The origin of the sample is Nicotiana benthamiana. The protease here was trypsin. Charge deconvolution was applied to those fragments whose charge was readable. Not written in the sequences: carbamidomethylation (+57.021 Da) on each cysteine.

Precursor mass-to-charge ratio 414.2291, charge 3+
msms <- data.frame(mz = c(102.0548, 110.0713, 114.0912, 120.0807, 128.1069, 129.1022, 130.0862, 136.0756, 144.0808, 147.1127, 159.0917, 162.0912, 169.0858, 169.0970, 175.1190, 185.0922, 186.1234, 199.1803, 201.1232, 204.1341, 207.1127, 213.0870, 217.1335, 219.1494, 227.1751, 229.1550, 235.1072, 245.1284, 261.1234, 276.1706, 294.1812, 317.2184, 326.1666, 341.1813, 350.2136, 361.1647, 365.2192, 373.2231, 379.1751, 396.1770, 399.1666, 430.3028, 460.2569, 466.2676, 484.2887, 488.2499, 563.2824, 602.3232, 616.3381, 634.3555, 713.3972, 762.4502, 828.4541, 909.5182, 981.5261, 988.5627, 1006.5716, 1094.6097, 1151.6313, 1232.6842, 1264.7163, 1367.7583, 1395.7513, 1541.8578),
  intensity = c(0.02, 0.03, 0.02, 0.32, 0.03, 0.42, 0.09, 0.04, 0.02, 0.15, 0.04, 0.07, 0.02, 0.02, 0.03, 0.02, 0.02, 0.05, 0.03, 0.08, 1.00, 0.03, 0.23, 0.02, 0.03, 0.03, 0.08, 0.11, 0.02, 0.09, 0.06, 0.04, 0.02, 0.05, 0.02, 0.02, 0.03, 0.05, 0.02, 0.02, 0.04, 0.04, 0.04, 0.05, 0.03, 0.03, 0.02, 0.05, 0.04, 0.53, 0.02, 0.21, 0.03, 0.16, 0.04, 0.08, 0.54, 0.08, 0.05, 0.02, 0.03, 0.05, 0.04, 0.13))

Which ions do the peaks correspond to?
y1 = 147.1127, y2 = 294.1812, y3 = 365.2192, y4 = 466.2676, y6 = 634.3555, y7 = 762.4502, y8 = 909.5182, y9 = 1006.5716, b2 = 235.1072, y1-H2O = 129.1022, y1-NH3 = 130.0862, y2-H2O = 276.1706, y9-H2O = 988.5627, a2 = 207.1127, internal PA = 169.0970, internal FP-CO = 217.1335, internal FP = 245.1284, internal PATA = 341.1813, internal PFK = 373.2231, internal PATAF = 488.2499, imm. F = 120.0807

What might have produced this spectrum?
SFPFKPATAFK, 0.99

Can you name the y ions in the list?
y1, y2, y3, y4, y6, y7, y8 and y9.

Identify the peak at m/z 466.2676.
mz=466.2676; ion=y4; description=the last 4 residues (TAFK), charge 1+